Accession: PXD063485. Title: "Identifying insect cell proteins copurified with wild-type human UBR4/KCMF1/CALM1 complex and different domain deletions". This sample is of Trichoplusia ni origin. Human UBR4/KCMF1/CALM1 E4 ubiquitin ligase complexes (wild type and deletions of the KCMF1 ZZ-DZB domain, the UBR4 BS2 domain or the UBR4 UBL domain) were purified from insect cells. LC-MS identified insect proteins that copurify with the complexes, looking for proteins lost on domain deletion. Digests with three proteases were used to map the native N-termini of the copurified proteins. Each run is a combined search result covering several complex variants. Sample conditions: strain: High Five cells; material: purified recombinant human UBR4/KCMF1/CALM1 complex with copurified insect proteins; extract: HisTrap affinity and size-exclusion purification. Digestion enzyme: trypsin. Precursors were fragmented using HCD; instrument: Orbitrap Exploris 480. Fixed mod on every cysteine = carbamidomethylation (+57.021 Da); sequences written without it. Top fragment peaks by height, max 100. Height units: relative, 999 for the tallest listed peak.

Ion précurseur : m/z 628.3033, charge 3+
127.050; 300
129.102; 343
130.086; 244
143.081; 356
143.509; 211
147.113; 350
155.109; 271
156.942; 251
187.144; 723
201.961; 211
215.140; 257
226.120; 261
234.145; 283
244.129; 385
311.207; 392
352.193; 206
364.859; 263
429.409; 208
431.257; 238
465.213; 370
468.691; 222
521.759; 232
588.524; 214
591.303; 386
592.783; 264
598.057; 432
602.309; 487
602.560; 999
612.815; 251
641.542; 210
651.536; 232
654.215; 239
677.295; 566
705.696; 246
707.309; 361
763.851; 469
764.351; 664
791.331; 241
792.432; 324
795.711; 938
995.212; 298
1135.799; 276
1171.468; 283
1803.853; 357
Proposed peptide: AATLLLENEHNPDACSK
Chance of being right: 99%
Other possibilities: none
Calculated monoisotopic mass: 1881.8891 Da
Share of listed intensity explained: 32%
Bonds covered: 9 of 16
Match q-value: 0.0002
Neutral mass: 1881.888 Da
Ion assignments:
129.102 y1-18
130.086 y1-17
143.081 b2
147.113 y1
226.120 b3-18
234.145 y2
244.129 b3
465.213 y4
677.295 y6
707.309 y12^2
763.851 y13^2
764.351 y13^2 13C
791.331 y7